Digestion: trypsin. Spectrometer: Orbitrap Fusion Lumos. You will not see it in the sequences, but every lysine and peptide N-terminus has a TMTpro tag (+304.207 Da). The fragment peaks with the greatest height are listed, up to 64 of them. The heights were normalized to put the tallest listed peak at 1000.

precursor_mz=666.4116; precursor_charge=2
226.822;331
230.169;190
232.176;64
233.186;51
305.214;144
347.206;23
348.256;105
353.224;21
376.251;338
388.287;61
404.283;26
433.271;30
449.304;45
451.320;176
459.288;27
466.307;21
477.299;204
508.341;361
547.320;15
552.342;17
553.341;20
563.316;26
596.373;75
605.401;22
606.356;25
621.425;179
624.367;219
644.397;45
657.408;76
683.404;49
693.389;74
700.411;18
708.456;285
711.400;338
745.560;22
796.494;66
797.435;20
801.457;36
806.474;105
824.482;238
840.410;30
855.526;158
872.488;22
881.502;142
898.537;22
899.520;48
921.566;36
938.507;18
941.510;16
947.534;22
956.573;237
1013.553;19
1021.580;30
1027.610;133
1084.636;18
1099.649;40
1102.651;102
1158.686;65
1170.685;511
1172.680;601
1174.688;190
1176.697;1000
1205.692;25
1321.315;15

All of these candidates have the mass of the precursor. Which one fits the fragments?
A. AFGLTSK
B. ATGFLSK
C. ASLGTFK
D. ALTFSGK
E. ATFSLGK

E: ATFSLGK. Series b and y, matched ions: 4 for A, 6 for B, 4 for C, 6 for D and 12 for E.

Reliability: confident, 99%
Matched peaks: intact tag = 305.214 | a1 = 348.256 | b1 = 376.251 | a2 = 449.304 | y1 = 451.320 | b2-18 = 459.288 | b2 = 477.299 | y2 = 508.341 | a3 = 596.373 | b3-18 = 606.356 | y3 = 621.425 | b3 = 624.367 | precursor-18(2+) = 657.408 | a4 = 683.404 | b4-18 = 693.389 | y4 = 708.456 | b4 = 711.400 | b5-18 = 806.474 | b5 = 824.482 | y5 = 855.526 | b6 = 881.502 | y6 = 956.573